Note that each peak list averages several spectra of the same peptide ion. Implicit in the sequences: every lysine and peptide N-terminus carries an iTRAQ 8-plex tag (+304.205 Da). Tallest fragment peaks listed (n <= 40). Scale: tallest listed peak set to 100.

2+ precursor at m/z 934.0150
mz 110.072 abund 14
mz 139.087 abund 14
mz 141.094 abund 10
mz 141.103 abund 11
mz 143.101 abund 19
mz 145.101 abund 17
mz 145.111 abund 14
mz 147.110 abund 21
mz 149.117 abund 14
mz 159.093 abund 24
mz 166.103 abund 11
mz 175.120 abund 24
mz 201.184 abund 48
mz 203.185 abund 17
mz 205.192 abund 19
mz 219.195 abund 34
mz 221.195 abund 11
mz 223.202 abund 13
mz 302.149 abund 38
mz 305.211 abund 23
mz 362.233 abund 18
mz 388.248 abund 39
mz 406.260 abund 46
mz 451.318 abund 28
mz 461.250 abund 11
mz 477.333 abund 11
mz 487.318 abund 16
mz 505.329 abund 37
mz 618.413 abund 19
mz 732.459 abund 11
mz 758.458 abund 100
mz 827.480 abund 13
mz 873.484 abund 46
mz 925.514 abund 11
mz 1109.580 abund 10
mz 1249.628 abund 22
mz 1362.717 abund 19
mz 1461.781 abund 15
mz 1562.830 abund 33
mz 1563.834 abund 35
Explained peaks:
175.120  y1+
461.250  y5+
758.458  y8+
873.484  y9+
1249.628  y12+
1362.717  y13+
1461.781  y14+
406.260  b1+
505.329  b2+
618.413  b3+
732.459  b4+
1109.580  b7+
302.149  y3-NH3+
487.318  b2-H2O+
477.333  a2+
925.514  p-NH3++
305.211  tag ion
Rank 1: TVINFDN(deam)AIIAAGSR [very high, 99%]
Formula: C75[13C]7H135N22[15N]O26 | Calculated mass: 1866.0154 Da

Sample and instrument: Species of origin: Escherichia coli. Fragmentation by HCD.